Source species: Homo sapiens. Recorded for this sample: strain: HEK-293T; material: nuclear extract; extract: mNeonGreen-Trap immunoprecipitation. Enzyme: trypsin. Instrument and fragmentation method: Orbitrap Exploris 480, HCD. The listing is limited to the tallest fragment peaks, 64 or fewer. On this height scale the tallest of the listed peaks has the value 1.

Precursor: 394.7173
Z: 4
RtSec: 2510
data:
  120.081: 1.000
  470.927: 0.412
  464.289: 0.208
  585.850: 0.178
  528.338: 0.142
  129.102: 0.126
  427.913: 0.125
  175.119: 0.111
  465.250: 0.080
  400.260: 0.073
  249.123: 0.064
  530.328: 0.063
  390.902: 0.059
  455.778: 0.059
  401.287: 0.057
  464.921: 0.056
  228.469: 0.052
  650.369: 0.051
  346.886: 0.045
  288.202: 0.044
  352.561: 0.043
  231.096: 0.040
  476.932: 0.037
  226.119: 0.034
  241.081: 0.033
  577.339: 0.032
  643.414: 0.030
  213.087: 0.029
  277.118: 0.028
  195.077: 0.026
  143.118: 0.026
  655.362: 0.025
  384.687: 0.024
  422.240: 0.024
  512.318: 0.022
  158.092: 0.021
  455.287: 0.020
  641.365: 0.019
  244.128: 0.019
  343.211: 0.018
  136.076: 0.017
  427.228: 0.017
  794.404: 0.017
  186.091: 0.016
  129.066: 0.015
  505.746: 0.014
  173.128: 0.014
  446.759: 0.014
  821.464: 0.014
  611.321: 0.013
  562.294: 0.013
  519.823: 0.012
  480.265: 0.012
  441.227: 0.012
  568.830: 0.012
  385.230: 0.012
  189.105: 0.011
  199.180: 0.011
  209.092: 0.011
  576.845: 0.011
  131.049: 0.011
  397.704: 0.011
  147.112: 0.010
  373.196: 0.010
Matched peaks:
* 120.081 = imm(F)
* 158.092 = y1-NH3
* 175.119 = y1
* 244.128 = DK internal
* 249.123 = a2
* 277.118 = b2
* 288.202 = y2
* 352.561 = y8 3+
* 390.902 = y9 3+
* 400.260 = y6 2+
* 401.287 = y3
* 455.287 = y7-H2O 2+
* 455.778 = y7-NH3 2+
* 464.289 = y7 2+
* 476.932 = y11 3+
* 512.318 = y4-H2O
* 519.823 = y8-NH3 2+
* 528.338 = y8 2+
* 530.328 = y4
* 576.845 = y9-H2O 2+
* 577.339 = y9-NH3 2+
* 585.850 = y9 2+
* 641.365 = y10-H2O 2+
* 643.414 = y5
* 650.369 = y10 2+
Best hit: FEEDKQRIELLR (0.99)
Mods: none | Molecular formula: C69H114N20O22 | Calculated mass: 1574.8417 Da | Mass error: -1.0 ppm | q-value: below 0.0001 | Residues whose order the peaks leave open: none